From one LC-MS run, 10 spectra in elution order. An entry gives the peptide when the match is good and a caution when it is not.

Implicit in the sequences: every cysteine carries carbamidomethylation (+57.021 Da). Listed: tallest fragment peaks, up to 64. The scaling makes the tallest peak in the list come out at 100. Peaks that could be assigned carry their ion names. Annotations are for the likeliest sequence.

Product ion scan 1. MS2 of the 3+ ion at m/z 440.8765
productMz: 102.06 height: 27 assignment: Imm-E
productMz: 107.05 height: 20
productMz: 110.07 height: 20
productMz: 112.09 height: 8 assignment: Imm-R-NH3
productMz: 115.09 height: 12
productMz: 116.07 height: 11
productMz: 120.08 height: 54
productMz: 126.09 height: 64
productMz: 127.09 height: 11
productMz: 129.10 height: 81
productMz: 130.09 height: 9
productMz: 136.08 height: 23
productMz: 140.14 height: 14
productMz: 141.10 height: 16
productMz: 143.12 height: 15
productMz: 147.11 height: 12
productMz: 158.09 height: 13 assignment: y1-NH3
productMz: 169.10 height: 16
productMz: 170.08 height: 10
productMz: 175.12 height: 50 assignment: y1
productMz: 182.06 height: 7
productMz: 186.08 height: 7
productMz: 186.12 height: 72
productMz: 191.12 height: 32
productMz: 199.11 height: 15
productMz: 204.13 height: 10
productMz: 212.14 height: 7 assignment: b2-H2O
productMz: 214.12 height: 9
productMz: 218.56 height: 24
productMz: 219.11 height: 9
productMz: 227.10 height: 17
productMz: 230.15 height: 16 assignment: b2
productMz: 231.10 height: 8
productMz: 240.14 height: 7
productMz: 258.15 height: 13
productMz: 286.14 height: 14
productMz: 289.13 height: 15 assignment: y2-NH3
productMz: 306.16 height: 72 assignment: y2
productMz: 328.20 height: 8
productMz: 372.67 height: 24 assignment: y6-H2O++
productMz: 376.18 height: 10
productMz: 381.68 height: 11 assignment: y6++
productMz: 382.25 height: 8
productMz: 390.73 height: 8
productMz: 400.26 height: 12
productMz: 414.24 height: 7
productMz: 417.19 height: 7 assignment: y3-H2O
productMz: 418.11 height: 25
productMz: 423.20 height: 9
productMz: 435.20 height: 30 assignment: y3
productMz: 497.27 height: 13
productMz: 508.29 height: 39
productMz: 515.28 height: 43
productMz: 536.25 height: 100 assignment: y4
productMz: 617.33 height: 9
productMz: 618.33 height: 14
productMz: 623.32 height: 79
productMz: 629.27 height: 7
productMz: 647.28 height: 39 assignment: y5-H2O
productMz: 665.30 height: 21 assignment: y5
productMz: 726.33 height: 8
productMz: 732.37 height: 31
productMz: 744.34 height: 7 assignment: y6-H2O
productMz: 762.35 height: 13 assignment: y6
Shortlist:
#1 TKK[Malonyl]DPETEMR (high)
#2 TK[Malonyl]KDPETEMR (very low)
The site of the modification is ambiguous.

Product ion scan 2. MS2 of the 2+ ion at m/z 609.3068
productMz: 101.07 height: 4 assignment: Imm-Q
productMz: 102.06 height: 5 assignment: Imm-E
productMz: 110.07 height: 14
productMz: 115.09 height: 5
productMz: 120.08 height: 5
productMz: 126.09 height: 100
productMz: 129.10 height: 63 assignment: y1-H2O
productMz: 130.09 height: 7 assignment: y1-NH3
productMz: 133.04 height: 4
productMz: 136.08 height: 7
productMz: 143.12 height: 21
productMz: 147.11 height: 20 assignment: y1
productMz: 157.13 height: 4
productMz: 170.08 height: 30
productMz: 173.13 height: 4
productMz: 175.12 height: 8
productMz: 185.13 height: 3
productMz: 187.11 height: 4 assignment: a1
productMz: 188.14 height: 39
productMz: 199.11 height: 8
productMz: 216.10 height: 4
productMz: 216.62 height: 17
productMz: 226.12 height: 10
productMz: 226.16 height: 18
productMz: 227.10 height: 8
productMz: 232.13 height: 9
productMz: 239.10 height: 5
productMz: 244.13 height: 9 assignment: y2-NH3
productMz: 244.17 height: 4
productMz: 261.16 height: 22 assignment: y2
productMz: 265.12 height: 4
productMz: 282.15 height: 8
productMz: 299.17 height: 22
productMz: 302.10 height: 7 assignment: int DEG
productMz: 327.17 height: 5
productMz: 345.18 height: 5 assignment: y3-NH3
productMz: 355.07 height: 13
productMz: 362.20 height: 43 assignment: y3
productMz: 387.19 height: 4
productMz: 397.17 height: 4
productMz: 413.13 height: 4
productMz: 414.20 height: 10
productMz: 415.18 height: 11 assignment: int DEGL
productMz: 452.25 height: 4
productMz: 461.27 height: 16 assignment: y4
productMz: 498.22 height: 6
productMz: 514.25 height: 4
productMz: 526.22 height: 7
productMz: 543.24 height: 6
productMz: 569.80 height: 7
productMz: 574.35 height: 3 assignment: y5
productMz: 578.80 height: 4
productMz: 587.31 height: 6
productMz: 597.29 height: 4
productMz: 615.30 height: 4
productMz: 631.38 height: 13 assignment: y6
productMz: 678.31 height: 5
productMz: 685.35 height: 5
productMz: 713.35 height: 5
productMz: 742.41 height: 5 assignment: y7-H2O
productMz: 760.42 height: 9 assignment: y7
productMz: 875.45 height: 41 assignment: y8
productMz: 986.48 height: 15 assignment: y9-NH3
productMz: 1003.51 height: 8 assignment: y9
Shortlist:
#1 K[Malonyl]QDEGLVTNK (very high)

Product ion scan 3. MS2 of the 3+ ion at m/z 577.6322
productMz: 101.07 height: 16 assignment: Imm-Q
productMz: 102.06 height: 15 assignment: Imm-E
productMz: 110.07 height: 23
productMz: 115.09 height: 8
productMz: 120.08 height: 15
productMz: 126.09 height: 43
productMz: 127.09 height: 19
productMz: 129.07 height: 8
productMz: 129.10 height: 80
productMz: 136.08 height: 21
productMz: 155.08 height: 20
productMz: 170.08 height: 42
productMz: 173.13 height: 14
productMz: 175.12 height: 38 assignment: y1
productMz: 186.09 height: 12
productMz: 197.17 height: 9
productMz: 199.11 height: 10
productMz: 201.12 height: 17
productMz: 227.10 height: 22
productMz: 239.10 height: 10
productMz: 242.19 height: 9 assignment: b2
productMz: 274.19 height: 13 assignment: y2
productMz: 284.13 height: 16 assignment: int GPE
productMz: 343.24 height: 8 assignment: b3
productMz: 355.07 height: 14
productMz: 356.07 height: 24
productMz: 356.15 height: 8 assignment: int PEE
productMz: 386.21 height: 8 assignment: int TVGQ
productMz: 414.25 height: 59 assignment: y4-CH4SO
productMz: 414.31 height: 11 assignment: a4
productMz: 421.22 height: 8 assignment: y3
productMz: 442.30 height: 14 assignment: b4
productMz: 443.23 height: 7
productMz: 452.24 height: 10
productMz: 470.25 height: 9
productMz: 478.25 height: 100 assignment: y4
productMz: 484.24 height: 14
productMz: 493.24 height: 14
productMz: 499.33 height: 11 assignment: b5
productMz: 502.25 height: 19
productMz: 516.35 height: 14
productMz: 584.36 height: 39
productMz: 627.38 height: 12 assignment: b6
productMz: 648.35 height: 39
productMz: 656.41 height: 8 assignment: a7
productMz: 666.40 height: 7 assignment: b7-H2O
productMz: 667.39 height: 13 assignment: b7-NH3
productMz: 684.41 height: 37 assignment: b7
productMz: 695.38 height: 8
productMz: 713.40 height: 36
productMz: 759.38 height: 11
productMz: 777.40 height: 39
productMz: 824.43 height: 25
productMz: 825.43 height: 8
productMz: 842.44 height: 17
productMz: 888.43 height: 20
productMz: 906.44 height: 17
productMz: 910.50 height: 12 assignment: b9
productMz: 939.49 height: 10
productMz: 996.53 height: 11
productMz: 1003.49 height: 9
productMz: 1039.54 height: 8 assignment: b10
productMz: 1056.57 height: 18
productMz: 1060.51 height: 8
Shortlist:
#1 KITVGQGPEEK[Malonyl]GM[Oxidation]VR (very high)

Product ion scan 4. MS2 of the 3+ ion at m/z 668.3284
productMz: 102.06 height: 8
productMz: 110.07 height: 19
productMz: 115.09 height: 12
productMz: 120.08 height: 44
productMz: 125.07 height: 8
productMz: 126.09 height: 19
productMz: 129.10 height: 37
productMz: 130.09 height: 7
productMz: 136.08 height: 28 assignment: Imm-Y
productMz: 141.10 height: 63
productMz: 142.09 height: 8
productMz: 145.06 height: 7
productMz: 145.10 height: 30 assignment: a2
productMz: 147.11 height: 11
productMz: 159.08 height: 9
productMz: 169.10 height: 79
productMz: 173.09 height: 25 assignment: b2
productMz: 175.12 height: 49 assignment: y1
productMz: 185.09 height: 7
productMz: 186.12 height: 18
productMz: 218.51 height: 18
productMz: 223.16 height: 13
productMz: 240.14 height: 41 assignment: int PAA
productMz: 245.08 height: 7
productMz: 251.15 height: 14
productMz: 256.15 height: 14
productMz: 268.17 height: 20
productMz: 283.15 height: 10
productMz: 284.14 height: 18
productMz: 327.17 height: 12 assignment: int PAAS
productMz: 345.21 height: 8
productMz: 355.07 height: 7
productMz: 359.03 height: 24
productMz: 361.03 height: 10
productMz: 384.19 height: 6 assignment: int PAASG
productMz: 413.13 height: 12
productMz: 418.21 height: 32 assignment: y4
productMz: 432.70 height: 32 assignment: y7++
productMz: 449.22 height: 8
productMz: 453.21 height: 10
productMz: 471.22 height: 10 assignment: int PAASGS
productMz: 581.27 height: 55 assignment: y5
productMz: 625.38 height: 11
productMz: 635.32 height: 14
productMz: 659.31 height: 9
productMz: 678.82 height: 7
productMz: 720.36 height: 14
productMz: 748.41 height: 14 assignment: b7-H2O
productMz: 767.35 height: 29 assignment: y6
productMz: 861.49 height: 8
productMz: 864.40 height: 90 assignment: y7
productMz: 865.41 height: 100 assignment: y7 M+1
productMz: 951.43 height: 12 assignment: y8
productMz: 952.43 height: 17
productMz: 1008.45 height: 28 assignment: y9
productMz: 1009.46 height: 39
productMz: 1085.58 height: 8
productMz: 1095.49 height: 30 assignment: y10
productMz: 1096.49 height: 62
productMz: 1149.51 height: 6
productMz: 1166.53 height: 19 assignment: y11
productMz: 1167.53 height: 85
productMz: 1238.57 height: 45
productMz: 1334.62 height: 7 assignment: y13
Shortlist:
#1 TAGK[Malonyl]PKPAASGSPWYGADR (moderate)
#2 TAGKPK[Malonyl]PAASGSPWYGADR (very low)
The site of the modification is ambiguous.

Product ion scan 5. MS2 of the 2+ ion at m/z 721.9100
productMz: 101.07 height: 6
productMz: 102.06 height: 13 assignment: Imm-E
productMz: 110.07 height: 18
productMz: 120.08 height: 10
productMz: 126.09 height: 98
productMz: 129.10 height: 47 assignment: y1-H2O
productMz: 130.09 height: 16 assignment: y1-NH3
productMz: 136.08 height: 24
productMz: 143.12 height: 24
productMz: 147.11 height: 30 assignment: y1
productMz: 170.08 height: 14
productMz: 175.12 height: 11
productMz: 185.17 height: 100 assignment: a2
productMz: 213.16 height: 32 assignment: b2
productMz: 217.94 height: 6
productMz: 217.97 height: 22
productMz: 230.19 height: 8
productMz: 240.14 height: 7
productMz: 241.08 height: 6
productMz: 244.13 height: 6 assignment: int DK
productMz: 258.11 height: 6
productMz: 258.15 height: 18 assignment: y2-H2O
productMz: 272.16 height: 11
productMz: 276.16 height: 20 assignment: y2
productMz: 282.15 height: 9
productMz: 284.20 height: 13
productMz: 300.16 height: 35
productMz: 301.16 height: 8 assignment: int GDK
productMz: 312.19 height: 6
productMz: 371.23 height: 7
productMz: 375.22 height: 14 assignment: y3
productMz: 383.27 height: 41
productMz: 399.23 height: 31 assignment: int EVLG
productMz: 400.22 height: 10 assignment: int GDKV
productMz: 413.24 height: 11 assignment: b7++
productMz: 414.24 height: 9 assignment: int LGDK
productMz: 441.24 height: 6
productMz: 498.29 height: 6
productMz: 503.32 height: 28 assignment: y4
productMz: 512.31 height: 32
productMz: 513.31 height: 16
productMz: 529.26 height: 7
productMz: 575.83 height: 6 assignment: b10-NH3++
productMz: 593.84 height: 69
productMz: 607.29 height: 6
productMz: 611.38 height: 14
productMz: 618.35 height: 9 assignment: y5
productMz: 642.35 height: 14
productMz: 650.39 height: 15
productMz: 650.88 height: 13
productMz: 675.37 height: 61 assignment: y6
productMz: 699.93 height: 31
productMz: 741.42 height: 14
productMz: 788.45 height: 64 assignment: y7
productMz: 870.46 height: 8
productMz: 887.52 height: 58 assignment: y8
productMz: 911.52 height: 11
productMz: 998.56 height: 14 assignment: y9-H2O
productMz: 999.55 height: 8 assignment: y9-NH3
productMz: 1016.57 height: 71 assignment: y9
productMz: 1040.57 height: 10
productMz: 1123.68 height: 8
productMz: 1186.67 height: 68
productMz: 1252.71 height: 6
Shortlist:
#1 VIK[Malonyl]EVLGDKVEK (very high)

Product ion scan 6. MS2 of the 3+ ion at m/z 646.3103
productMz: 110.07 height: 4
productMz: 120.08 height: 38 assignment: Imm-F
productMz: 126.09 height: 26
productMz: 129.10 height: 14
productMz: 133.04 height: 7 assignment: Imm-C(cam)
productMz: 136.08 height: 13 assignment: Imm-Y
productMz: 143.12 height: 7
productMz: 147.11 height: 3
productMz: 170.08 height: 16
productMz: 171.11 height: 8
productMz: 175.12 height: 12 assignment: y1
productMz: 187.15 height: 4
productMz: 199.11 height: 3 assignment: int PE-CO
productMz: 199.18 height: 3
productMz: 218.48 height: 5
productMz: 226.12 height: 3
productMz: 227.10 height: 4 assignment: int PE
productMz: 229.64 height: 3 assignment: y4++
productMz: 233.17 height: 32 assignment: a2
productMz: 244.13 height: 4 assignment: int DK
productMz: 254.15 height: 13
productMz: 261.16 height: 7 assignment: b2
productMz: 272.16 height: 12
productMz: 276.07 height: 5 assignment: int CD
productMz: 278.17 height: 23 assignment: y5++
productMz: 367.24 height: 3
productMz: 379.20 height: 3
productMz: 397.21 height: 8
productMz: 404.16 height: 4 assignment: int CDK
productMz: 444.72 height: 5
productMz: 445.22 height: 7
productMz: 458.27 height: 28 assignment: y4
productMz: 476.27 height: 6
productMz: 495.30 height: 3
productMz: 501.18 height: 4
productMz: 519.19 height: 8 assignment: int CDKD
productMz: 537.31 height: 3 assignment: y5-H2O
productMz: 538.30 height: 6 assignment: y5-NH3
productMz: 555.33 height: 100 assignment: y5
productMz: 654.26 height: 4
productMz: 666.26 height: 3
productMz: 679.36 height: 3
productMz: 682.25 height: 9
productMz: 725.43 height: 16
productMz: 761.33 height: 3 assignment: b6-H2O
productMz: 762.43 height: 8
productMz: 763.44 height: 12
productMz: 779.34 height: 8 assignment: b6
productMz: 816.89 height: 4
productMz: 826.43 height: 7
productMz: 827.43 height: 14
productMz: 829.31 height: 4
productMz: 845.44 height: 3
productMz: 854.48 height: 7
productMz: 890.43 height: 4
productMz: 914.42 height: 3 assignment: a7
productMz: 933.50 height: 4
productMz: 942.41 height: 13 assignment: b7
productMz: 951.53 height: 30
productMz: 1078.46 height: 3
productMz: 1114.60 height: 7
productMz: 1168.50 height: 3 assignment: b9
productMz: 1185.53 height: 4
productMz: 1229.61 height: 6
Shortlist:
#1 LFCDKDYPEK[Malonyl]PPSVR (very high)

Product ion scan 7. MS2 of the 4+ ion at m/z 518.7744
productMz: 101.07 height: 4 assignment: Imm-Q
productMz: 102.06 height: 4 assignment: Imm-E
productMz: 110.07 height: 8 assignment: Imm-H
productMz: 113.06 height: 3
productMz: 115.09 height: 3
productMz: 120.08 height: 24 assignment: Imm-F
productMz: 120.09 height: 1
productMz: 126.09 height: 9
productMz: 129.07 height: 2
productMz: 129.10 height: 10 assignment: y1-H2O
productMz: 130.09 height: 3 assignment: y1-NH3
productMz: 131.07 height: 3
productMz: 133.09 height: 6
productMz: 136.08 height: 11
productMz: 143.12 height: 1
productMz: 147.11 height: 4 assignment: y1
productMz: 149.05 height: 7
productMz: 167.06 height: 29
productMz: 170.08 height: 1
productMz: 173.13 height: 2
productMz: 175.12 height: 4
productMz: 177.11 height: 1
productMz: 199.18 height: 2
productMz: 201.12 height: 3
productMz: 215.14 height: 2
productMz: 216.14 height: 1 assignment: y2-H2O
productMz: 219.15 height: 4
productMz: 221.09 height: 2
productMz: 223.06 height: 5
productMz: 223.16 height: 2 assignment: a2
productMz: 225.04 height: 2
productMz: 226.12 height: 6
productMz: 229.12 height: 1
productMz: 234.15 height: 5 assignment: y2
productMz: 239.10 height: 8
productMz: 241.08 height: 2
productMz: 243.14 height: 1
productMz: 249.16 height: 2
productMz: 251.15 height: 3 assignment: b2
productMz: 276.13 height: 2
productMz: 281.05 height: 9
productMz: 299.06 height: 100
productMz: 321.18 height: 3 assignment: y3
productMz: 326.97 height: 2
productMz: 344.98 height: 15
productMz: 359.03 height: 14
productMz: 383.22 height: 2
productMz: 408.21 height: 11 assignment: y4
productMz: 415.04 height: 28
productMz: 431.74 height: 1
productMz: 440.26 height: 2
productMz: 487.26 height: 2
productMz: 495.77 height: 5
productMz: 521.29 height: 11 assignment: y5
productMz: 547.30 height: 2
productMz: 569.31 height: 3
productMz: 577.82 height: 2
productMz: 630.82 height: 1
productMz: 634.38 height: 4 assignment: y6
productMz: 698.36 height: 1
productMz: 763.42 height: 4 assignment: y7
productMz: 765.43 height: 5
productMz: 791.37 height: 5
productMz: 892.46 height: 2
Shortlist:
#1 HLKDTK[Malonyl]PQFQEIISSSK (low)
#2 HLK[Malonyl]DTKPQFQEIISSSK (low)
The site of the modification is ambiguous.

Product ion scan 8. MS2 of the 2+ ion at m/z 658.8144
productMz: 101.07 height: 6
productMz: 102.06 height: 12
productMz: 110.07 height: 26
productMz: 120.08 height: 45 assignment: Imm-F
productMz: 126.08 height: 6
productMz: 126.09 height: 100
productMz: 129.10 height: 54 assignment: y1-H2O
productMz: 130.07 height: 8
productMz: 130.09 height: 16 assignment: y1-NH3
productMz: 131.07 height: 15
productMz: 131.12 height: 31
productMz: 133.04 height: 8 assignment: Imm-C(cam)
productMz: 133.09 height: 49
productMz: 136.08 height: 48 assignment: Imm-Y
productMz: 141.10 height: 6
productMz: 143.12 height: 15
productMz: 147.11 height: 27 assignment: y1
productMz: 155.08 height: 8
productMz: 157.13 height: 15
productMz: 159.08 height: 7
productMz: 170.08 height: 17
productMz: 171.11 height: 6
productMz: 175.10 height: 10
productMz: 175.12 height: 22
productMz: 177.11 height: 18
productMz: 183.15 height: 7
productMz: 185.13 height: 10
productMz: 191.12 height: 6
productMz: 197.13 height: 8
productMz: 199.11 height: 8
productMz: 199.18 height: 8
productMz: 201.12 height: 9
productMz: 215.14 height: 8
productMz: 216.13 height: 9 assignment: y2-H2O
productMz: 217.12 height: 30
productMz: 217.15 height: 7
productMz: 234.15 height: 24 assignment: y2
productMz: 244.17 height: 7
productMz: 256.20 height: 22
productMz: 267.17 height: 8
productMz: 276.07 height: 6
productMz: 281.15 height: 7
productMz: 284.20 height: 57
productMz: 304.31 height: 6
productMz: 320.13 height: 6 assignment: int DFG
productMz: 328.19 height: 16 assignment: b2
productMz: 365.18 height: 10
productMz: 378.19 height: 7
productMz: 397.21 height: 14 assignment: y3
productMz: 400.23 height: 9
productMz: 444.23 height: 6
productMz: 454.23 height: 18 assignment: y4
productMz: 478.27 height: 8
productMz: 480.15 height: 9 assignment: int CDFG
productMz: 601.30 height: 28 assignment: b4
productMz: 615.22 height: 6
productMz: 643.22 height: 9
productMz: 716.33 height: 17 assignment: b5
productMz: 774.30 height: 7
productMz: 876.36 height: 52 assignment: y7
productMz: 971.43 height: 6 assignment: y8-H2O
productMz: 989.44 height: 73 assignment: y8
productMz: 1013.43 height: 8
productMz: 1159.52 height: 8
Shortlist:
#1 LK[Malonyl]ICDFGYSK (very high)

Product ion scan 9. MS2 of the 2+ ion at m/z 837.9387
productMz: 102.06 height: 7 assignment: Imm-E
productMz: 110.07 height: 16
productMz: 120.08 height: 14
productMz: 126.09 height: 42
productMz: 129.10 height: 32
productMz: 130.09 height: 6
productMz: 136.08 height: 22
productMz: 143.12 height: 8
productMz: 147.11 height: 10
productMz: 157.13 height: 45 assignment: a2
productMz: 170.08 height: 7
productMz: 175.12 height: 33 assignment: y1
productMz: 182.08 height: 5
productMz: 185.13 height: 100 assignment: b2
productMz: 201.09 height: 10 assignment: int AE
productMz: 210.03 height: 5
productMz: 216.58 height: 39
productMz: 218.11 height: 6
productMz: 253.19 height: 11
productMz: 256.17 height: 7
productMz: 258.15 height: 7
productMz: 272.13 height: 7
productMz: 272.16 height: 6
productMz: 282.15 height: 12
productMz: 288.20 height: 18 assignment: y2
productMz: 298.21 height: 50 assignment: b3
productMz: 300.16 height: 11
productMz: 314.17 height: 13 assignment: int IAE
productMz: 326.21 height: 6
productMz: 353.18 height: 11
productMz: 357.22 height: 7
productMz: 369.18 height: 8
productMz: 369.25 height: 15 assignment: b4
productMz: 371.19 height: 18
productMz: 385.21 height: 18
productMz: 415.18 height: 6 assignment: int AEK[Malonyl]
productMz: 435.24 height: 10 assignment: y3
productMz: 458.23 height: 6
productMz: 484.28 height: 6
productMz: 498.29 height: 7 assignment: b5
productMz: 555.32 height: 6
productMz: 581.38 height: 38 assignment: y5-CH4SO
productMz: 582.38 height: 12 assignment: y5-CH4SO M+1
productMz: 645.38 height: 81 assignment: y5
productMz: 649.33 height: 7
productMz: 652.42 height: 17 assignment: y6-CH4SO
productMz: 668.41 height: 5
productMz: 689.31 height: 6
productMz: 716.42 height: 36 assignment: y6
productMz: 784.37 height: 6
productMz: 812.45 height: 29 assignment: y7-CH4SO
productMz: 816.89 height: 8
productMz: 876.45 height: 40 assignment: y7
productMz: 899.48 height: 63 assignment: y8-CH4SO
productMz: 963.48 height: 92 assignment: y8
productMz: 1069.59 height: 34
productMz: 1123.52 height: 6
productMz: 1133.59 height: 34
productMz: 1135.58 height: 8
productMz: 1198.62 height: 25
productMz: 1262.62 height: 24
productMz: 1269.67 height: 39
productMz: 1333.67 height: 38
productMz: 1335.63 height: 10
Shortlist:
#1 ALIAEK[Malonyl]SCAPLM[Oxidation]LR (very high)

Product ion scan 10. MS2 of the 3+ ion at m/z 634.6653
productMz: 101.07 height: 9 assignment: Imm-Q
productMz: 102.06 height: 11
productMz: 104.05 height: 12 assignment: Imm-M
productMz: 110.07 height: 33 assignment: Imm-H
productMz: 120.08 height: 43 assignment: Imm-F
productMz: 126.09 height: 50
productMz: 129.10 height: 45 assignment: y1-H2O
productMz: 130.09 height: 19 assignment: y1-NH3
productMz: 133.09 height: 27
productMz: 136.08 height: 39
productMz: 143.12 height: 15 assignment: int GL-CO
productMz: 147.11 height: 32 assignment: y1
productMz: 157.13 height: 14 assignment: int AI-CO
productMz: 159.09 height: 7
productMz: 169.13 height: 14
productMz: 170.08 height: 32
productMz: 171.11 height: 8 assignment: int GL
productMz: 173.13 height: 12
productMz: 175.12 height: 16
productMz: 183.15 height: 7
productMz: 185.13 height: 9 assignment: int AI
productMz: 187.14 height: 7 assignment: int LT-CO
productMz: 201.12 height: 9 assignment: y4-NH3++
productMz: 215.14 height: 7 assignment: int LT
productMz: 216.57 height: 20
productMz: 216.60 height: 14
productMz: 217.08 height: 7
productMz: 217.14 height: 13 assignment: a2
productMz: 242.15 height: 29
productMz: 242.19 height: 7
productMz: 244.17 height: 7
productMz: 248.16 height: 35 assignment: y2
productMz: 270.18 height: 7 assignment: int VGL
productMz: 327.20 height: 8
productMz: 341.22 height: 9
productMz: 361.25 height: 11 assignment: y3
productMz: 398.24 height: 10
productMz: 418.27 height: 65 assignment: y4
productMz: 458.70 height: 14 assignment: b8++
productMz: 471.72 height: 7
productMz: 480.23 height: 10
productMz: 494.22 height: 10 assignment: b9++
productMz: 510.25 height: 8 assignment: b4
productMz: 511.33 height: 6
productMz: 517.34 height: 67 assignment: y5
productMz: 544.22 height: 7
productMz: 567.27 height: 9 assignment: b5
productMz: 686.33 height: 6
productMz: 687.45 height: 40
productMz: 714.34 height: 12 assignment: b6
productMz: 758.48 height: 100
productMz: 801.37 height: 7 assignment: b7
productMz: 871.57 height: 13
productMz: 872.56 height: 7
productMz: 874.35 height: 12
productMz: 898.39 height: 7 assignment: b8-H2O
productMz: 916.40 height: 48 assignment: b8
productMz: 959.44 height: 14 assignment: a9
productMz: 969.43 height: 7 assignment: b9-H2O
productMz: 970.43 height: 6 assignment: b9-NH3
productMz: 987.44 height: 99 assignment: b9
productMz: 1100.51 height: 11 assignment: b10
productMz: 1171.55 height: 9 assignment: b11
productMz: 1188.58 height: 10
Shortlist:
#1 LMQHGFSDAIAK[Malonyl]VGLTK (very high)

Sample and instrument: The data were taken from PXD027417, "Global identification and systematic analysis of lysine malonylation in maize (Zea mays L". Derived from Zea mays. Qualitative survey of lysine malonylation in maize young leaves. Leaf protein pooled from three plants was digested, fractionated and enriched with an anti-malonyllysine antibody, then analysed by LC-MS/MS to map malonylation sites; there is no comparison between conditions. Proteins were subjected to digestion with trypsin. Fragment spectra were generated by HCD and measured on Q Exactive Plus.